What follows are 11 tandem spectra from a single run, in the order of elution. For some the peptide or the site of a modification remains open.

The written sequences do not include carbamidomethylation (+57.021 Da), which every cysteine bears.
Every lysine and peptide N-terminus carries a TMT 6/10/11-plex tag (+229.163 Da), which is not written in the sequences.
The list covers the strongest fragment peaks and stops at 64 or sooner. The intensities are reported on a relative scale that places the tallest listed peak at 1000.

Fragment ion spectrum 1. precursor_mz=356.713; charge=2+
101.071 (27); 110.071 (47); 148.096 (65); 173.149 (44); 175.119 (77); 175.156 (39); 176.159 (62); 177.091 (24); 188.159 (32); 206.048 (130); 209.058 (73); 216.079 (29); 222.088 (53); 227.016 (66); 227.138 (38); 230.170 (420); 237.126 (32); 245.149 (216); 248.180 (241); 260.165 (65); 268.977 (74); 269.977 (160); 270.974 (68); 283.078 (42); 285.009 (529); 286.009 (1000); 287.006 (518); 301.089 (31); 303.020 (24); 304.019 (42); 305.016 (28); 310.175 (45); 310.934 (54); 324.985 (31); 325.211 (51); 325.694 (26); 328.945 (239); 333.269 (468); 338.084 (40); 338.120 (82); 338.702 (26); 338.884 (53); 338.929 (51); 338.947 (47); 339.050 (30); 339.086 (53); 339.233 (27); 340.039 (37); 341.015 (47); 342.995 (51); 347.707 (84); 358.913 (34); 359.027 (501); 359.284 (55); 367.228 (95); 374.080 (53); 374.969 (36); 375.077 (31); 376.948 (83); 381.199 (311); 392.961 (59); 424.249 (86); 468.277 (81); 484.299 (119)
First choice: unassigned

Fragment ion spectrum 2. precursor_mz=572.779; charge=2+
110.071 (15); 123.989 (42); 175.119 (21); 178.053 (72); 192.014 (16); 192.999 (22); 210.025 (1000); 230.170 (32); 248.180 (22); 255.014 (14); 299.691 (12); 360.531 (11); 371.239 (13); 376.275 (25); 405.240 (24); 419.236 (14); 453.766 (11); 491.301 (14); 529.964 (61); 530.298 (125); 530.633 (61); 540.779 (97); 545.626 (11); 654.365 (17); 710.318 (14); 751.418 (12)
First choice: SYDDIM[Oxidation]R 50%; alternatively none of these 50%
Fragment matches:
110.071 (15) n/a; 123.989 (42) n/a; 175.119 (21) y1; 178.053 (72) n/a; 192.014 (16) n/a; 192.999 (22) n/a; 210.025 (1000) n/a; 230.170 (32) cleaved tag; 248.180 (22) n/a; 255.014 (14) n/a; 299.691 (12) n/a; 360.531 (11) n/a; 371.239 (13) y3-CH4SO; 376.275 (25) n/a; 405.240 (24) n/a; 419.236 (14) n/a; 453.766 (11) n/a; 491.301 (14) n/a; 529.964 (61) n/a; 530.298 (125) n/a; 530.633 (61) n/a; 540.779 (97) precursor-CH4SO^2+; 545.626 (11) n/a; 654.365 (17) n/a; 710.318 (14) b4; 751.418 (12) n/a

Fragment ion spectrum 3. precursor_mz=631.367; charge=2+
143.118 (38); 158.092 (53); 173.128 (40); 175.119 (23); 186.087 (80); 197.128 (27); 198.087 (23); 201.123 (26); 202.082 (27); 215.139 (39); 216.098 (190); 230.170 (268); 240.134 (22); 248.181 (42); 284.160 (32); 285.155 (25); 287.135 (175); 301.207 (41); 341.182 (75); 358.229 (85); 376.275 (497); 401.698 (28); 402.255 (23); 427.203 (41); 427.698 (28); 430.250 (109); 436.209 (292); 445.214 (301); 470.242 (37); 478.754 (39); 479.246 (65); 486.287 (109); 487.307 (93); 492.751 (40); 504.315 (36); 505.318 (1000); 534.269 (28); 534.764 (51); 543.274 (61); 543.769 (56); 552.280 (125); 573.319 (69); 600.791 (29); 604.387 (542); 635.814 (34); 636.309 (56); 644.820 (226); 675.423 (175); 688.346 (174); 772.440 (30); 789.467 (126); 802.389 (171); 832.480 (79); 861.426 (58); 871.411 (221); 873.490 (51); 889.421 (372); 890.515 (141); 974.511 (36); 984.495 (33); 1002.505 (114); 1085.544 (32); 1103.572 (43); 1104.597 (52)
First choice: unknown
A peptide near this m/z would explain some peaks: QQSDNSITNAVEK, 3+, precursor 631.34. Ions: 376.275 is y1; 486.287 is b2; 505.318 is y2; 573.319 is b3; 604.387 is y3; 675.423 is y4; 688.346 is b4; 789.467 is y5; 802.389 is b5; 889.421 is b6; 890.515 is y6; 1002.505 is b7

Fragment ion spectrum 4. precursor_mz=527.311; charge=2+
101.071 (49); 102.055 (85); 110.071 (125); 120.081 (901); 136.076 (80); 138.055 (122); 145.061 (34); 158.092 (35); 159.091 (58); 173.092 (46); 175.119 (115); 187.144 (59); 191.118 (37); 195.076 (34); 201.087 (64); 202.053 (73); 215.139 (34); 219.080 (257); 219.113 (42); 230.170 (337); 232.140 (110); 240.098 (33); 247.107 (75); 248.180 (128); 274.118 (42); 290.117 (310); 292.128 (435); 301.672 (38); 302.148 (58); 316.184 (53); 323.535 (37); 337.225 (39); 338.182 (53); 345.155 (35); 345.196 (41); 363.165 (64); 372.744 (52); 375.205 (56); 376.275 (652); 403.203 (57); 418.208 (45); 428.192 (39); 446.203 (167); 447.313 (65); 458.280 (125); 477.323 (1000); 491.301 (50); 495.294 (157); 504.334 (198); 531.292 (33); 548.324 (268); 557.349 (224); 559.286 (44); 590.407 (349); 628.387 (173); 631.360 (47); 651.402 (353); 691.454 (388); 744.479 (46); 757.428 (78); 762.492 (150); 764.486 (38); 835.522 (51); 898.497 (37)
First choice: unassigned

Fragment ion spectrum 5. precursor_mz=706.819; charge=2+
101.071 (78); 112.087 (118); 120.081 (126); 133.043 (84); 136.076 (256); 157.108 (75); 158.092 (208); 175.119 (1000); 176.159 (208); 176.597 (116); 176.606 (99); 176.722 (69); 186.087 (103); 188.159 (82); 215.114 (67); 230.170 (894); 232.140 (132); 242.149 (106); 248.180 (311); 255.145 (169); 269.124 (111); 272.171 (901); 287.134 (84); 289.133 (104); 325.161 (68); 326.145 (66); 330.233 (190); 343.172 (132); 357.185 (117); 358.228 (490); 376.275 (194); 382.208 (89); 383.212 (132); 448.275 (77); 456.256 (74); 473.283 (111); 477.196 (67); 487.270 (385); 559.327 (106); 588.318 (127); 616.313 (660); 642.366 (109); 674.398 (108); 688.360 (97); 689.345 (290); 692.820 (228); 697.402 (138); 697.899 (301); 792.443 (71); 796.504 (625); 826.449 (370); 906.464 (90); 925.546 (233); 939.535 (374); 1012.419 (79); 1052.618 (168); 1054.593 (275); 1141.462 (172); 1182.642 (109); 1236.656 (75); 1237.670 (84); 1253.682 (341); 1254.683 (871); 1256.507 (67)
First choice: no confident match

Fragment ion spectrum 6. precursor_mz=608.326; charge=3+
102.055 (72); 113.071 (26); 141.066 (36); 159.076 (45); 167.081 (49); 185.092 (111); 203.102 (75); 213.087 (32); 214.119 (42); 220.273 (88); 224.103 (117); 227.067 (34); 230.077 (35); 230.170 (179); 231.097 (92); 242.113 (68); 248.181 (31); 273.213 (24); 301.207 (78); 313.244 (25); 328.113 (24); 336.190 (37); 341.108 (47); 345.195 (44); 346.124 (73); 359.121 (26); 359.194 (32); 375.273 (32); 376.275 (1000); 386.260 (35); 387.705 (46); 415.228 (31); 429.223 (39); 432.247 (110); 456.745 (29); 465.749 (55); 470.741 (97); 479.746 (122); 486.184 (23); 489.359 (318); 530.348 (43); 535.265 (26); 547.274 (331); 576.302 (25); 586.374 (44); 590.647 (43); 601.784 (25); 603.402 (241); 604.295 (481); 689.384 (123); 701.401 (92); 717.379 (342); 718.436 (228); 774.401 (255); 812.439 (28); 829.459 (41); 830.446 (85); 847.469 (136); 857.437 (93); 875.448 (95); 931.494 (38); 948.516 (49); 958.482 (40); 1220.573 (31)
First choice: no reliable match

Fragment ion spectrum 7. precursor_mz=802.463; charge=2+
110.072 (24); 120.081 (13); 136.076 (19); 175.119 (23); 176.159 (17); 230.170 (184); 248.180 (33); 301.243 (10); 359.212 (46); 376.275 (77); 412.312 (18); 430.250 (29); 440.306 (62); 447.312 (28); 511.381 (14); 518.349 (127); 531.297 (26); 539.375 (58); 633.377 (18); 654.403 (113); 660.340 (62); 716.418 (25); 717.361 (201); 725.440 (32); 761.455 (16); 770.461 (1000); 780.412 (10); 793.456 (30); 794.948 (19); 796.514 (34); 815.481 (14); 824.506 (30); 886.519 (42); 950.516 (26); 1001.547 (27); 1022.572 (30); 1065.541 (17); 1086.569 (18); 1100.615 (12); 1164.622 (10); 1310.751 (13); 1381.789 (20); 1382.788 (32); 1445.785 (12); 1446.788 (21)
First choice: no reliable match

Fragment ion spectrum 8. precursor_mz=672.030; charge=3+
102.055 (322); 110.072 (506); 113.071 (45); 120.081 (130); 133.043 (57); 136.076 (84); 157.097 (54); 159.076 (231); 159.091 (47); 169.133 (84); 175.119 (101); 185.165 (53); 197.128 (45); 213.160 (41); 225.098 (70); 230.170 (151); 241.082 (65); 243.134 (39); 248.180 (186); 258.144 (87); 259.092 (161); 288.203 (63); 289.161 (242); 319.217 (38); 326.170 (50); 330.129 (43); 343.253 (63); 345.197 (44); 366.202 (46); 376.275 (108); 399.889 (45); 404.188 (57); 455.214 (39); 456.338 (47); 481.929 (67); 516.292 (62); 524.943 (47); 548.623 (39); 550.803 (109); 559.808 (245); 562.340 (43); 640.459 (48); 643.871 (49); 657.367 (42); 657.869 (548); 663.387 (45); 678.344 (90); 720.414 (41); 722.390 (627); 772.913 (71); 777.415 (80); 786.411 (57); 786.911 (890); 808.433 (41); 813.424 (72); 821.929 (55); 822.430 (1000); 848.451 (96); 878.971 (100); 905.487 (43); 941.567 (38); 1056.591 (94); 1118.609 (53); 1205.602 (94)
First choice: no confident match

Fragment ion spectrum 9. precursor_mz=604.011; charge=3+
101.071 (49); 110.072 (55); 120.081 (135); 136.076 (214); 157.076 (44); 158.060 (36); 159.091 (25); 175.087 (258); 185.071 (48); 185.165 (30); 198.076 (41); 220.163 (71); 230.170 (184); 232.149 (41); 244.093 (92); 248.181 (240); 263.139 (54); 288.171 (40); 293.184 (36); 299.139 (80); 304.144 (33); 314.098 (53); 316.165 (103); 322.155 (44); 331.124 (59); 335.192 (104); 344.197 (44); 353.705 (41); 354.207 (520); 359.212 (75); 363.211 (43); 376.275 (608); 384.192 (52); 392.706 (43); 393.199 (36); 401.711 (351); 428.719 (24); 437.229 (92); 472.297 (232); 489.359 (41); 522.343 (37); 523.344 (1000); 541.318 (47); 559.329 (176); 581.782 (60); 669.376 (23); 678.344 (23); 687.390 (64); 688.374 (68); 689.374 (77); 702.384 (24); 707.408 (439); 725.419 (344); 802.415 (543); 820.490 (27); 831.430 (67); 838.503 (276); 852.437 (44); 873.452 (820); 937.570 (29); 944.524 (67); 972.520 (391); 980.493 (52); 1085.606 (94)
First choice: not identified

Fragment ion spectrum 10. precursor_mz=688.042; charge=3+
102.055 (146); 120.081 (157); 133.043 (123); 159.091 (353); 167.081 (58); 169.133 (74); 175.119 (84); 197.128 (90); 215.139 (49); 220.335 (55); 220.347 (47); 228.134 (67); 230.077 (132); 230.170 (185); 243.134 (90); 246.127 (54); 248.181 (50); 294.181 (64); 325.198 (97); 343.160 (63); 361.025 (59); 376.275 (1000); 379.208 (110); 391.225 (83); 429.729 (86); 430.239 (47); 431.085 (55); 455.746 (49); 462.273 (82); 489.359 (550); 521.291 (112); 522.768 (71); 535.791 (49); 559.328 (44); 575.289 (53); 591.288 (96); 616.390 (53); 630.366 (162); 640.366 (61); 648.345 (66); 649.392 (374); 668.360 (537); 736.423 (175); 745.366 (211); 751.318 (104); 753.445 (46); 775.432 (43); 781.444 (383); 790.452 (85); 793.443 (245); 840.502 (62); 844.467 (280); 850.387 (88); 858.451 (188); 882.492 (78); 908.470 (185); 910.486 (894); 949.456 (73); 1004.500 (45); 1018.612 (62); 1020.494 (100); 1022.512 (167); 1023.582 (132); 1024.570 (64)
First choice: unknown

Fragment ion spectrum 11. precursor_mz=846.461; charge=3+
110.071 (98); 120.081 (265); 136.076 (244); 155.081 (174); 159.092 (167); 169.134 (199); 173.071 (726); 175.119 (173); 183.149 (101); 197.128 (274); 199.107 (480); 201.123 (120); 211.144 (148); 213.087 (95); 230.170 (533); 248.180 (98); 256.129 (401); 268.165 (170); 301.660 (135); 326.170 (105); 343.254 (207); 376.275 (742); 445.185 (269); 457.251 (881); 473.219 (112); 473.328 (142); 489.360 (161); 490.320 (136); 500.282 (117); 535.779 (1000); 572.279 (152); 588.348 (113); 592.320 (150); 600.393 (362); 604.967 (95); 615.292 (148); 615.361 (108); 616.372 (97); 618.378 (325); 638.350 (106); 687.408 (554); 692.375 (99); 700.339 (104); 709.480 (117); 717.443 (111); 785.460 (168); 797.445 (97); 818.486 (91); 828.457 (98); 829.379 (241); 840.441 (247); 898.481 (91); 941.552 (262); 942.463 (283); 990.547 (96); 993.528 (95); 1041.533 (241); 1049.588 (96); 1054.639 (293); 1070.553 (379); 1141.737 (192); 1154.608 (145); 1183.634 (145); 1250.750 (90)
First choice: ICLAPDNGLLSLVLEQDPNAR 99%
Fragment matches:
110.071 (98) n/a; 120.081 (265) n/a; 136.076 (244) n/a; 155.081 (174) n/a; 159.092 (167) n/a; 169.134 (199) n/a; 173.071 (726) n/a; 175.119 (173) y1; 183.149 (101) n/a; 197.128 (274) n/a; 199.107 (480) n/a; 201.123 (120) n/a; 211.144 (148) n/a; 213.087 (95) n/a; 230.170 (533) cleaved tag; 248.180 (98) n/a; 256.129 (401) n/a; 268.165 (170) n/a; 301.660 (135) n/a; 326.170 (105) n/a; 343.254 (207) b1; 376.275 (742) n/a; 445.185 (269) n/a; 457.251 (881) y4; 473.219 (112) n/a; 473.328 (142) n/a; 489.360 (161) n/a; 490.320 (136) n/a; 500.282 (117) n/a; 535.779 (1000) n/a; 572.279 (152) y5; 588.348 (113) n/a; 592.320 (150) n/a; 600.393 (362) n/a; 604.967 (95) n/a; 615.292 (148) n/a; 615.361 (108) n/a; 616.372 (97) b3; 618.378 (325) n/a; 638.350 (106) n/a; 687.408 (554) b4; 692.375 (99) n/a; 700.339 (104) y6; 709.480 (117) n/a; 717.443 (111) n/a; 785.460 (168) n/a; 797.445 (97) n/a; 818.486 (91) n/a; 828.457 (98) n/a; 829.379 (241) y7; 840.441 (247) n/a; 898.481 (91) n/a; 941.552 (262) n/a; 942.463 (283) y8; 990.547 (96) n/a; 993.528 (95) n/a; 1041.533 (241) y9; 1049.588 (96) n/a; 1054.639 (293) n/a; 1070.553 (379) b8; 1141.737 (192) n/a; 1154.608 (145) y10; 1183.634 (145) b9; 1250.750 (90) n/a

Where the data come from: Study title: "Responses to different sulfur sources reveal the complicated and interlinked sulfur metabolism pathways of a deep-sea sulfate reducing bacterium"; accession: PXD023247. The biological source of the sample is Oceanidesulfovibrio marinus. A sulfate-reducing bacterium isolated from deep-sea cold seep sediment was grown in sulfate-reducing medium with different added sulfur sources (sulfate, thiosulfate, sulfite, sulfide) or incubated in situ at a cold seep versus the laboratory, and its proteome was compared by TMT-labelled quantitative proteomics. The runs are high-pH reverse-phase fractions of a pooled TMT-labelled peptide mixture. Sample details: run type: fraction series; strain: CS1; material: cells. Proteins were proteolysed with trypsin. The measurements used Q Exactive Plus as the mass spectrometer and HCD for fragmentation.